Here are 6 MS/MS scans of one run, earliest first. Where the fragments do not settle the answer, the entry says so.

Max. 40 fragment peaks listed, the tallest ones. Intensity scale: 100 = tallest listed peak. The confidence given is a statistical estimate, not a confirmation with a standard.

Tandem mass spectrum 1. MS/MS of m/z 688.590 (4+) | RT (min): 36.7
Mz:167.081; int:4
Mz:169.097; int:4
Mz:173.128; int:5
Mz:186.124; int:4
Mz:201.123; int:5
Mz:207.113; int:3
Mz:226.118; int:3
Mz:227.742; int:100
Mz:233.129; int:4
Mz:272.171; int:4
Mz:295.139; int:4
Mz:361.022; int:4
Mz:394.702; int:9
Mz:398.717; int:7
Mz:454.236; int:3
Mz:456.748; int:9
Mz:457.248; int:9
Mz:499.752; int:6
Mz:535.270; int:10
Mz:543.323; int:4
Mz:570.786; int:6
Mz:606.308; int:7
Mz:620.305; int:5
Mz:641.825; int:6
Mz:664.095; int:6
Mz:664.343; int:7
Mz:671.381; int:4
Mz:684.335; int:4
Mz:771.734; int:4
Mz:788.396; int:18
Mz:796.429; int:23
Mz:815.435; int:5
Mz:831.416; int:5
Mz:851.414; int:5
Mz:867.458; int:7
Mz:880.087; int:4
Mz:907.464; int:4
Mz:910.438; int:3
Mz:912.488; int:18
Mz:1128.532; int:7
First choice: LSASPQELGKPYLES[Phospho]FQPNLHSTK, probability 25%; or LSAS[Phospho]PQELGKPYLESFQPNLHSTK, probability 15%; or other, probability 60%
These differ only in where the modification sits.
Observed mass: 2750.331 Da
Fragment annotation for the leading candidate:
Mz:167.081; int:4; assignment:unassigned
Mz:169.097; int:4; assignment:unassigned
Mz:173.128; int:5; assignment:a(2)
Mz:186.124; int:4; assignment:unassigned
Mz:201.123; int:5; assignment:b(2)
Mz:207.113; int:3; assignment:unassigned
Mz:226.118; int:3; assignment:unassigned
Mz:227.742; int:100; assignment:unassigned
Mz:233.129; int:4; assignment:unassigned
Mz:272.171; int:4; assignment:unassigned
Mz:295.139; int:4; assignment:unassigned
Mz:361.022; int:4; assignment:unassigned
Mz:394.702; int:9; assignment:unassigned
Mz:398.717; int:7; assignment:y(7)^2
Mz:454.236; int:3; assignment:y(4)-H2O
Mz:456.748; int:9; assignment:unassigned
Mz:457.248; int:9; assignment:unassigned
Mz:499.752; int:6; assignment:unassigned
Mz:535.270; int:10; assignment:unassigned
Mz:543.323; int:4; assignment:unassigned
Mz:570.786; int:6; assignment:y(10)-H3PO4^2
Mz:606.308; int:7; assignment:unassigned
Mz:620.305; int:5; assignment:unassigned
Mz:641.825; int:6; assignment:unassigned
Mz:664.095; int:6; assignment:p-H3PO4^4
Mz:664.343; int:7; assignment:p-H3PO4^4 isotope
Mz:671.381; int:4; assignment:unassigned
Mz:684.335; int:4; assignment:p-NH3^4
Mz:771.734; int:4; assignment:unassigned
Mz:788.396; int:18; assignment:unassigned
Mz:796.429; int:23; assignment:y(7)
Mz:815.435; int:5; assignment:unassigned
Mz:831.416; int:5; assignment:unassigned
Mz:851.414; int:5; assignment:unassigned
Mz:867.458; int:7; assignment:unassigned
Mz:880.087; int:4; assignment:y(23)^3
Mz:907.464; int:4; assignment:y(8)-NH3
Mz:910.438; int:3; assignment:unassigned
Mz:912.488; int:18; assignment:unassigned
Mz:1128.532; int:7; assignment:unassigned

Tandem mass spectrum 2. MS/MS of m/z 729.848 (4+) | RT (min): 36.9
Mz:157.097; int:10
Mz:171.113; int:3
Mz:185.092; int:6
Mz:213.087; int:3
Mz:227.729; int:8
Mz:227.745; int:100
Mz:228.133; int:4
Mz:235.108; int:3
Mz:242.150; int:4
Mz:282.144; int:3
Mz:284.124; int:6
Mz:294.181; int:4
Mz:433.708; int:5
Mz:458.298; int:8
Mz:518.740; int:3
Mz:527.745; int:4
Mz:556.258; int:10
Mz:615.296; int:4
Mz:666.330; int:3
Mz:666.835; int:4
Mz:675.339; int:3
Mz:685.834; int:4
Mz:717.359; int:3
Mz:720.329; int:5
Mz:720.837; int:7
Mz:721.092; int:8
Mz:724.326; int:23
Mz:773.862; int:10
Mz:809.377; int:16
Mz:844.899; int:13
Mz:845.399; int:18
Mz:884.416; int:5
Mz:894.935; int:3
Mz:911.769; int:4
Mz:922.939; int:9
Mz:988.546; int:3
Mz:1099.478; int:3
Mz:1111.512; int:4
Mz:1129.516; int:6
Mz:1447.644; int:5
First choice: SPPVAMETASTGVAAVPDALDHSSS[Phospho]PTLK, probability 55%; or SPPVAMETASTGVAAVPDALDHSS[Phospho]SPTLK, probability 15%; or SPPVAMETASTGVAAVPDALDHS[Phospho]SSPTLK, probability 15%
These differ only in where the modification sits.
Observed mass: 2915.363 Da
Fragment annotation for the leading candidate:
Mz:157.097; int:10; assignment:a(2)
Mz:171.113; int:3; assignment:unassigned
Mz:185.092; int:6; assignment:b(2)
Mz:213.087; int:3; assignment:unassigned
Mz:227.729; int:8; assignment:unassigned
Mz:227.745; int:100; assignment:unassigned
Mz:228.133; int:4; assignment:int GVA
Mz:235.108; int:3; assignment:unassigned
Mz:242.150; int:4; assignment:int VAA
Mz:282.144; int:3; assignment:b(3)
Mz:284.124; int:6; assignment:int PDA
Mz:294.181; int:4; assignment:int PPV
Mz:433.708; int:5; assignment:unassigned
Mz:458.298; int:8; assignment:y(4)
Mz:518.740; int:3; assignment:unassigned
Mz:527.745; int:4; assignment:unassigned
Mz:556.258; int:10; assignment:unassigned
Mz:615.296; int:4; assignment:unassigned
Mz:666.330; int:3; assignment:unassigned
Mz:666.835; int:4; assignment:unassigned
Mz:675.339; int:3; assignment:y(13)-H3PO4^2
Mz:685.834; int:4; assignment:unassigned
Mz:717.359; int:3; assignment:unassigned
Mz:720.329; int:5; assignment:unassigned
Mz:720.837; int:7; assignment:unassigned
Mz:721.092; int:8; assignment:unassigned
Mz:724.326; int:23; assignment:y(13)^2
Mz:773.862; int:10; assignment:y(14)^2
Mz:809.377; int:16; assignment:y(15)^2
Mz:844.899; int:13; assignment:y(16)^2
Mz:845.399; int:18; assignment:y(16)^2 isotope
Mz:884.416; int:5; assignment:b(9)
Mz:894.935; int:3; assignment:unassigned
Mz:911.769; int:4; assignment:unassigned
Mz:922.939; int:9; assignment:y(18)^2
Mz:988.546; int:3; assignment:unassigned
Mz:1099.478; int:3; assignment:unassigned
Mz:1111.512; int:4; assignment:b(12)-H2O
Mz:1129.516; int:6; assignment:b(12)
Mz:1447.644; int:5; assignment:y(13)

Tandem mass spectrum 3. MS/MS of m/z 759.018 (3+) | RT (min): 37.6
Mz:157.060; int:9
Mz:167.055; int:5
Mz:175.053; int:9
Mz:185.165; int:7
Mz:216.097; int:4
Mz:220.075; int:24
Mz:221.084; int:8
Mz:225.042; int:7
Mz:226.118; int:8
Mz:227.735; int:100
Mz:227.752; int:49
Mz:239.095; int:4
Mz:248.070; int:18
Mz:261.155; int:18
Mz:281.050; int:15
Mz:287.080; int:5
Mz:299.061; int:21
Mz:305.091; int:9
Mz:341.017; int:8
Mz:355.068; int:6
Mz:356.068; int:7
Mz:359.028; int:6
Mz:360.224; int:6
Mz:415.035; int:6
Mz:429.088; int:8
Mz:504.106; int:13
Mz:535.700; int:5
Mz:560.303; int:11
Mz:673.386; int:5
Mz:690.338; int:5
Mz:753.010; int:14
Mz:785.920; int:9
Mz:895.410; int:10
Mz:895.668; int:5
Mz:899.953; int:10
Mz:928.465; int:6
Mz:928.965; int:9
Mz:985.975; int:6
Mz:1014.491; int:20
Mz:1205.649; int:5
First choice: C[Carbamidomethyl]SGN[Deamidated]GGGDVHQGFQSLLAEVNK, probability 85%; or other, probability 15%
Bond coverage: 9 of 21
Observed mass: 2274.032 Da
Fragment annotation:
Mz:157.060; int:9; assignment:unassigned
Mz:167.055; int:5; assignment:unassigned
Mz:175.053; int:9; assignment:unassigned
Mz:185.165; int:7; assignment:unassigned
Mz:216.097; int:4; assignment:unassigned
Mz:220.075; int:24; assignment:a(2)
Mz:221.084; int:8; assignment:unassigned
Mz:225.042; int:7; assignment:unassigned
Mz:226.118; int:8; assignment:unassigned
Mz:227.735; int:100; assignment:unassigned
Mz:227.752; int:49; assignment:unassigned
Mz:239.095; int:4; assignment:unassigned
Mz:248.070; int:18; assignment:b(2)
Mz:261.155; int:18; assignment:y(2)
Mz:281.050; int:15; assignment:unassigned
Mz:287.080; int:5; assignment:b(3)-H2O
Mz:299.061; int:21; assignment:unassigned
Mz:305.091; int:9; assignment:b(3)
Mz:341.017; int:8; assignment:unassigned
Mz:355.068; int:6; assignment:unassigned
Mz:356.068; int:7; assignment:unassigned
Mz:359.028; int:6; assignment:unassigned
Mz:360.224; int:6; assignment:y(3)
Mz:415.035; int:6; assignment:unassigned
Mz:429.088; int:8; assignment:unassigned
Mz:504.106; int:13; assignment:unassigned
Mz:535.700; int:5; assignment:b(11)^2
Mz:560.303; int:11; assignment:y(5)
Mz:673.386; int:5; assignment:y(6)
Mz:690.338; int:5; assignment:unassigned
Mz:753.010; int:14; assignment:p-H2O^3
Mz:785.920; int:9; assignment:unassigned
Mz:895.410; int:10; assignment:unassigned
Mz:895.668; int:5; assignment:unassigned
Mz:899.953; int:10; assignment:y(17)^2
Mz:928.465; int:6; assignment:y(18)^2
Mz:928.965; int:9; assignment:y(18)^2 isotope
Mz:985.975; int:6; assignment:y(19)^2
Mz:1014.491; int:20; assignment:y(20)^2
Mz:1205.649; int:5; assignment:y(11)

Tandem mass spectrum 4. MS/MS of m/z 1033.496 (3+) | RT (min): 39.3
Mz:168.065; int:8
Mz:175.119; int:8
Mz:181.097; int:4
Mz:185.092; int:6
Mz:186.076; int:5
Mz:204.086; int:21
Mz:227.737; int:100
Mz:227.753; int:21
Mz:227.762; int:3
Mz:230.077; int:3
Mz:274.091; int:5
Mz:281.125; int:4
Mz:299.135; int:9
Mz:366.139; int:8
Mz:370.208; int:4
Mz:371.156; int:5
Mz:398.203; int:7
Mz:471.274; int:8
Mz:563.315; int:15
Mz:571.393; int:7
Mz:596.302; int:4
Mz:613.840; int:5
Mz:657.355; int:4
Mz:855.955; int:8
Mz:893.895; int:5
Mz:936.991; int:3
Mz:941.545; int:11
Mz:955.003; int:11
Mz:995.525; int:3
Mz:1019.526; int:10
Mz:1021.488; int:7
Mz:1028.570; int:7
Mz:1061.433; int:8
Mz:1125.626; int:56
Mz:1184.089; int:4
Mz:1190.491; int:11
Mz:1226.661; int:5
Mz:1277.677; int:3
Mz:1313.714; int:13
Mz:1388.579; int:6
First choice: DTSSNDIN[Deamidated]GGVEPTPSNVSTPSPSADLLGLR, probability 70%; or DTSSN[Deamidated]DINGGVEPTPSNVSTPSPSADLLGLR, probability 10%; or other, probability 20%
These differ only in where the modification sits.
Observed mass: 3097.466 Da
Fragment annotation for the leading candidate:
Mz:168.065; int:8; assignment:unassigned
Mz:175.119; int:8; assignment:y(1)
Mz:181.097; int:4; assignment:unassigned
Mz:185.092; int:6; assignment:int PS
Mz:186.076; int:5; assignment:unassigned
Mz:204.086; int:21; assignment:unassigned
Mz:227.737; int:100; assignment:unassigned
Mz:227.753; int:21; assignment:unassigned
Mz:227.762; int:3; assignment:unassigned
Mz:230.077; int:3; assignment:int ND
Mz:274.091; int:5; assignment:unassigned
Mz:281.125; int:4; assignment:int PSN-H2O
Mz:299.135; int:9; assignment:int PSN
Mz:366.139; int:8; assignment:unassigned
Mz:370.208; int:4; assignment:unassigned
Mz:371.156; int:5; assignment:int PSAD
Mz:398.203; int:7; assignment:int PSNV
Mz:471.274; int:8; assignment:y(9)^2
Mz:563.315; int:15; assignment:y(11)^2
Mz:571.393; int:7; assignment:y(5)
Mz:596.302; int:4; assignment:int PTPSNV
Mz:613.840; int:5; assignment:y(12)^2
Mz:657.355; int:4; assignment:y(13)^2
Mz:855.955; int:8; assignment:y(17)^2
Mz:893.895; int:5; assignment:unassigned
Mz:936.991; int:3; assignment:unassigned
Mz:941.545; int:11; assignment:y(9)
Mz:955.003; int:11; assignment:y(19)^2
Mz:995.525; int:3; assignment:unassigned
Mz:1019.526; int:10; assignment:y(20)^2
Mz:1021.488; int:7; assignment:unassigned
Mz:1028.570; int:7; assignment:y(10)
Mz:1061.433; int:8; assignment:b(11)
Mz:1125.626; int:56; assignment:y(11)
Mz:1184.089; int:4; assignment:unassigned
Mz:1190.491; int:11; assignment:b(12)
Mz:1226.661; int:5; assignment:y(12)
Mz:1277.677; int:3; assignment:unassigned
Mz:1313.714; int:13; assignment:y(13)
Mz:1388.579; int:6; assignment:b(14)

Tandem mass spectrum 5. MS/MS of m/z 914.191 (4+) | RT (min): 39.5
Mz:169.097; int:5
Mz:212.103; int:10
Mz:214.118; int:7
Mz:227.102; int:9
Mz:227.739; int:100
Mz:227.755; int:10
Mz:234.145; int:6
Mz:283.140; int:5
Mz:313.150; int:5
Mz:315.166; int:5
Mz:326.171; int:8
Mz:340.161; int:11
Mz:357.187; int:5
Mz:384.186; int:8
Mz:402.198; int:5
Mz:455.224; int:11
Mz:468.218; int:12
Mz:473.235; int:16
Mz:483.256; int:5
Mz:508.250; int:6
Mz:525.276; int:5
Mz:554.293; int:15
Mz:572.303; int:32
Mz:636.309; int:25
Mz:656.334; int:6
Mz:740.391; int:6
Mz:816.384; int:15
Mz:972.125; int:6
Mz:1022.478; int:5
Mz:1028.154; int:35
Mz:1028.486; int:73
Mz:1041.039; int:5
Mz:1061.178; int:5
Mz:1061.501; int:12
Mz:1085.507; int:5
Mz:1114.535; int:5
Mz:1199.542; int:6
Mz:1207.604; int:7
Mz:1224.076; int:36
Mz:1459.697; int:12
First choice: AAATSAVPAPNQQPEVFC[Carbamidomethyl]NQIFINNEWHDAVSK, probability 90%
Bond coverage: 13 of 32
Observed mass: 3652.735 Da
Cleavage: one end was not made by the enzyme
Fragment annotation:
Mz:169.097; int:5; assignment:int PA
Mz:212.103; int:10; assignment:int PN
Mz:214.118; int:7; assignment:b(3)
Mz:227.102; int:9; assignment:int PE
Mz:227.739; int:100; assignment:unassigned
Mz:227.755; int:10; assignment:unassigned
Mz:234.145; int:6; assignment:y(2)
Mz:283.140; int:5; assignment:int APN
Mz:313.150; int:5; assignment:unassigned
Mz:315.166; int:5; assignment:b(4)
Mz:326.171; int:8; assignment:int PEV
Mz:340.161; int:11; assignment:int PNQ
Mz:357.187; int:5; assignment:unassigned
Mz:384.186; int:8; assignment:b(5)-H2O
Mz:402.198; int:5; assignment:b(5)
Mz:455.224; int:11; assignment:b(6)-H2O
Mz:468.218; int:12; assignment:int PNQQ
Mz:473.235; int:16; assignment:b(6)
Mz:483.256; int:5; assignment:unassigned
Mz:508.250; int:6; assignment:int PAPNQ
Mz:525.276; int:5; assignment:unassigned
Mz:554.293; int:15; assignment:b(7)-H2O
Mz:572.303; int:32; assignment:b(7)
Mz:636.309; int:25; assignment:int PAPNQQ
Mz:656.334; int:6; assignment:y(6)
Mz:740.391; int:6; assignment:b(9)
Mz:816.384; int:15; assignment:y(20)^3
Mz:972.125; int:6; assignment:y(24)^3
Mz:1022.478; int:5; assignment:unassigned
Mz:1028.154; int:35; assignment:y(26)^3
Mz:1028.486; int:73; assignment:y(26)^3 isotope
Mz:1041.039; int:5; assignment:unassigned
Mz:1061.178; int:5; assignment:y(27)^3
Mz:1061.501; int:12; assignment:y(17)^2
Mz:1085.507; int:5; assignment:y(9)
Mz:1114.535; int:5; assignment:unassigned
Mz:1199.542; int:6; assignment:y(10)
Mz:1207.604; int:7; assignment:b(13)
Mz:1224.076; int:36; assignment:y(20)^2
Mz:1459.697; int:12; assignment:y(12)

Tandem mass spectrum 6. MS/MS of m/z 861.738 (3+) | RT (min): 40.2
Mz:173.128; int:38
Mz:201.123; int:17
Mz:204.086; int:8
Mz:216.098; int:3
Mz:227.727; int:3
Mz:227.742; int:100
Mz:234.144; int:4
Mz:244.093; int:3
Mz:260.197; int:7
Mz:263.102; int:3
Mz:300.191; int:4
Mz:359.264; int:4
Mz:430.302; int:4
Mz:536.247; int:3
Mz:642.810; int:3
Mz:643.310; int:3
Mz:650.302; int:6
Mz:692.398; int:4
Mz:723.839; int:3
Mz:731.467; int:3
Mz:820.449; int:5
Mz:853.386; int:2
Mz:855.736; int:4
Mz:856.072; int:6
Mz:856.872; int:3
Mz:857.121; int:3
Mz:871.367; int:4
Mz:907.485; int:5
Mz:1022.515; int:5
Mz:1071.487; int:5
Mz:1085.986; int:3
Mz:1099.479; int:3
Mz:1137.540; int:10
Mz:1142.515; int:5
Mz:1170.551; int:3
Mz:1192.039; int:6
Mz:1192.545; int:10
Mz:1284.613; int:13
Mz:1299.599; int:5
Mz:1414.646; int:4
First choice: SIVNN[Deamidated]GHSFNVEFDDSQDFAVLK, probability 65%; or SIVNNGHSFN[Deamidated]VEFDDSQDFAVLK, probability 15%; or SIVN[Deamidated]NGHSFNVEFDDSQDFAVLK, probability 15%
These differ only in where the modification sits.
Observed mass: 2582.192 Da
Fragment annotation for the leading candidate:
Mz:173.128; int:38; assignment:a(2)
Mz:201.123; int:17; assignment:b(2)
Mz:204.086; int:8; assignment:unassigned
Mz:216.098; int:3; assignment:int SQ
Mz:227.727; int:3; assignment:unassigned
Mz:227.742; int:100; assignment:unassigned
Mz:234.144; int:4; assignment:unassigned
Mz:244.093; int:3; assignment:int QD
Mz:260.197; int:7; assignment:y(2)
Mz:263.102; int:3; assignment:int FD
Mz:300.191; int:4; assignment:b(3)
Mz:359.264; int:4; assignment:y(3)
Mz:430.302; int:4; assignment:y(4)
Mz:536.247; int:3; assignment:b(10)^2
Mz:642.810; int:3; assignment:y(11)^2
Mz:643.310; int:3; assignment:y(11)^2 isotope
Mz:650.302; int:6; assignment:b(12)^2
Mz:692.398; int:4; assignment:y(6)
Mz:723.839; int:3; assignment:b(13)^2
Mz:731.467; int:3; assignment:unassigned
Mz:820.449; int:5; assignment:y(7)
Mz:853.386; int:2; assignment:unassigned
Mz:855.736; int:4; assignment:p-H2O^3
Mz:856.072; int:6; assignment:p-NH3^3
Mz:856.872; int:3; assignment:unassigned
Mz:857.121; int:3; assignment:unassigned
Mz:871.367; int:4; assignment:unassigned
Mz:907.485; int:5; assignment:y(8)
Mz:1022.515; int:5; assignment:y(9)
Mz:1071.487; int:5; assignment:b(10)
Mz:1085.986; int:3; assignment:unassigned
Mz:1099.479; int:3; assignment:unassigned
Mz:1137.540; int:10; assignment:y(10)
Mz:1142.515; int:5; assignment:y(20)^2
Mz:1170.551; int:3; assignment:b(11)
Mz:1192.039; int:6; assignment:y(21)^2
Mz:1192.545; int:10; assignment:y(21)^2 isotope
Mz:1284.613; int:13; assignment:y(11)
Mz:1299.599; int:5; assignment:b(12)
Mz:1414.646; int:4; assignment:unassigned

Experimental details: Proteolysis: trypsin. Fragmentation was carried out by HCD.